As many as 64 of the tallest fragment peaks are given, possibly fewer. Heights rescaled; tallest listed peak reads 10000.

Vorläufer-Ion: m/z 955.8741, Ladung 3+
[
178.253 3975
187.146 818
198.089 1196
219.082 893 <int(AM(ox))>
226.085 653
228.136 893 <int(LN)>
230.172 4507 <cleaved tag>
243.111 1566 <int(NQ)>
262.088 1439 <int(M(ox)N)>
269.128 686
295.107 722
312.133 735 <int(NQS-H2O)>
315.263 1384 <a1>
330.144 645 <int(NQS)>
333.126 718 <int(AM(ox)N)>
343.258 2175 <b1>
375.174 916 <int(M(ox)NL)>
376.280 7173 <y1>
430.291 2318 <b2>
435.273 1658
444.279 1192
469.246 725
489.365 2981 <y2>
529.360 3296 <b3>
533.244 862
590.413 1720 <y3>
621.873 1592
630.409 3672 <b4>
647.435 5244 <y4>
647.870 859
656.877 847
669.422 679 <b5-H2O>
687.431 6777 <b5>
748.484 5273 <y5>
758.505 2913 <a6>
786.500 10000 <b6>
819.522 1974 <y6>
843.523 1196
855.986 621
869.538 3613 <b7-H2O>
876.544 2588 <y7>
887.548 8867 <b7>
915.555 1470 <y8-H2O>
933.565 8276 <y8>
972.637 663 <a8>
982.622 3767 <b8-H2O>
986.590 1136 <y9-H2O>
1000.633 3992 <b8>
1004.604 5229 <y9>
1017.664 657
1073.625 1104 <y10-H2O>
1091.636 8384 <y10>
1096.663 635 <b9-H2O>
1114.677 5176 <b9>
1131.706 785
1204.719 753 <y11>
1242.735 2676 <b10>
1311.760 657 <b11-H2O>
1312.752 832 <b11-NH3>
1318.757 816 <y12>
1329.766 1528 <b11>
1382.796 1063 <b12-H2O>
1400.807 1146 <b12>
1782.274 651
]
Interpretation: (tmt)-ISVTGVTLNQSAM(ox)NLSAGGATGTLK(tmt) [high, 99%]
Modifications: a TMT 6/10/11-plex tag on the N-terminus, oxidation on M13 and a TMT 6/10/11-plex tag on K25; Theoretical neutral mass: 2864.5683 Da; Precursor error: +11.2 ppm; Species: Desulfitobacterium hafniense; Order taken from the database: none

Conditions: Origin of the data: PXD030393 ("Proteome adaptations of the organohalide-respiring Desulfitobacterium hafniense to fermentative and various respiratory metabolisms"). Sample source (organism): Desulfitobacterium hafniense DCB-2. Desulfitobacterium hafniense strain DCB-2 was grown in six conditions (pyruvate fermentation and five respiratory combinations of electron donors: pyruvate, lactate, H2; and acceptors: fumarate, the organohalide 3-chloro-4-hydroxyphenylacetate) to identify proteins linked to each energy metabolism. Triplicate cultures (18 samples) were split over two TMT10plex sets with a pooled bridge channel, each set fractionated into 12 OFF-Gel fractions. Sample conditions: strain: DCB-2; material: cells; extract: OFF-Gel peptide fraction; fraction: 12. The proteins were cleaved with trypsin. The instrument in this experiment was Orbitrap Fusion Lumos; ions were fragmented by HCD.